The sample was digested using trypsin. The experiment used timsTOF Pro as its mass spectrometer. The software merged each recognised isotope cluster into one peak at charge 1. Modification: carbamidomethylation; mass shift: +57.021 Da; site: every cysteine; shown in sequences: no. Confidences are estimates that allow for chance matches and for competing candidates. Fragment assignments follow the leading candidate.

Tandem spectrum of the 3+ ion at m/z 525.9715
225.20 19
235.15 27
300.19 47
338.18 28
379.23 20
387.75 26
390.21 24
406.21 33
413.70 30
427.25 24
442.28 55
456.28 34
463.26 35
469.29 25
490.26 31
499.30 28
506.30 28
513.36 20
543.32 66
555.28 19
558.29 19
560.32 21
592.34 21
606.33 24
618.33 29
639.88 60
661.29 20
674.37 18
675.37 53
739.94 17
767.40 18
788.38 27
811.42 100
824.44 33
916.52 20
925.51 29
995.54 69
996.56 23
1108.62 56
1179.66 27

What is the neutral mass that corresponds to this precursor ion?
M = (m/z − 1.00728) × 3 = 1574.893 Da.

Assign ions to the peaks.
b4-H2O at 379.23 | y7^2 at 406.21 | y4 at 442.28 | y5 at 543.32 | y12^2 at 639.88 | y6 at 674.37 | y14^2 at 739.94 | y7 at 811.42 | y9 at 995.54 | y10 at 1108.62 | y11 at 1179.66

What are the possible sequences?
PSLVALALHMTPGLR
Match probability: 99%
Other candidates: none in contention

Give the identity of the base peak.
The ion observed at m/z 811.42 is y7. It represents the last 7 residues (HMTPGLR), charge 1+.

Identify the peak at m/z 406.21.
m/z 406.21 is due to y7^2, that is, the last 7 residues (HMTPGLR), charge 2+.